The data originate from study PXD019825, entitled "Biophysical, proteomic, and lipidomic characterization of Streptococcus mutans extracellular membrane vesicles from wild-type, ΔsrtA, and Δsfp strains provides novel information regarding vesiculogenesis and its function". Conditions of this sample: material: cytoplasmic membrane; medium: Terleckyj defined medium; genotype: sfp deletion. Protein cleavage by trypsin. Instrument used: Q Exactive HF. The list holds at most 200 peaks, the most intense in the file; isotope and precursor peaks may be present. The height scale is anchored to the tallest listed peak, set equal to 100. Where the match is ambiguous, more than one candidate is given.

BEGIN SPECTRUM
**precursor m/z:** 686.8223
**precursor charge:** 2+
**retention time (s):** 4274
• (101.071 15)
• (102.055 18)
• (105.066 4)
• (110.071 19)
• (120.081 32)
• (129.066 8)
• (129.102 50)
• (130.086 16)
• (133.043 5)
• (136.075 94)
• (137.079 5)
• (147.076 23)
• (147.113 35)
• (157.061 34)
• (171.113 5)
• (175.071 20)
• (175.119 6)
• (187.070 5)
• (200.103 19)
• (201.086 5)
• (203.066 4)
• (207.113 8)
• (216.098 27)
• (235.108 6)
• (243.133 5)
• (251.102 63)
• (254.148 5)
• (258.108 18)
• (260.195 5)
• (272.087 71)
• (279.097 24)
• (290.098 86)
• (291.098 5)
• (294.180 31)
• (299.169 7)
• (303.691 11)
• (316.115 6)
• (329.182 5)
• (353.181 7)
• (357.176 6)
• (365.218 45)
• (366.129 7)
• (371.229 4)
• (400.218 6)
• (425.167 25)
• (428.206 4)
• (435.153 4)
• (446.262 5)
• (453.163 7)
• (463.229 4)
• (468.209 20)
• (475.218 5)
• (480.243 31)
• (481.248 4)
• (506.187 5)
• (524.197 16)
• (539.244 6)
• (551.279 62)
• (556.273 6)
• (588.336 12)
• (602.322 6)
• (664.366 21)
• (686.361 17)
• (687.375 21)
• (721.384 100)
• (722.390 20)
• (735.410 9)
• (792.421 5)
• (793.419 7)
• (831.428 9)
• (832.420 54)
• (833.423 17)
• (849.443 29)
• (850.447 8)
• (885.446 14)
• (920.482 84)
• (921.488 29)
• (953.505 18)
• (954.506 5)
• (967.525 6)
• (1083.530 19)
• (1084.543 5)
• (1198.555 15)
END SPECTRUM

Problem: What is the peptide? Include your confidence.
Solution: SSDYAQGIADAFK
Match probability: 0.99

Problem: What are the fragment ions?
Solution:
m/z 721.384: y7
m/z 136.075: imm Y
m/z 290.098: b3
m/z 920.482: y9
m/z 272.087: b3-H2O
m/z 251.102: int DY-CO
m/z 551.279: y5
m/z 832.420: y8-NH3
m/z 129.102: y1-H2O
m/z 365.218: y3
m/z 147.113: y1
m/z 157.061: b2-H2O
m/z 120.081: imm F
m/z 294.180: y2
m/z 480.243: y4
m/z 849.443: y8
m/z 921.488: y9 iso1
m/z 425.167: a4
m/z 279.097: int DY
m/z 147.076: a2
m/z 664.366: y6
m/z 175.071: b2
m/z 722.390: y7 iso1
m/z 200.103: int AQ
m/z 258.108: int ADA
m/z 833.423: y8-NH3 iso1
m/z 130.086: y1-NH3
m/z 524.197: b5
m/z 101.071: imm Q
m/z 831.428: y8-H2O
m/z 207.113: int YA-CO
m/z 850.447: y8 iso1
m/z 299.169: int QGI
m/z 453.163: b4
m/z 366.129: int SDY
m/z 357.176: int GIAD
m/z 235.108: int YA
m/z 506.187: b5-H2O
m/z 187.070: int AD
m/z 171.113: int GI
m/z 137.079: imm Y iso1
m/z 291.098: b3 iso1
m/z 481.248: y4 iso1
m/z 435.153: b4-H2O
m/z 203.066: int SD
Likely co-fragmented peptide: LKEISYIQC(cam)EGFAAGELK (3+, m/z 686.02): y2 260.195, b3 371.229, y4 446.262, y6 588.336, y8 792.421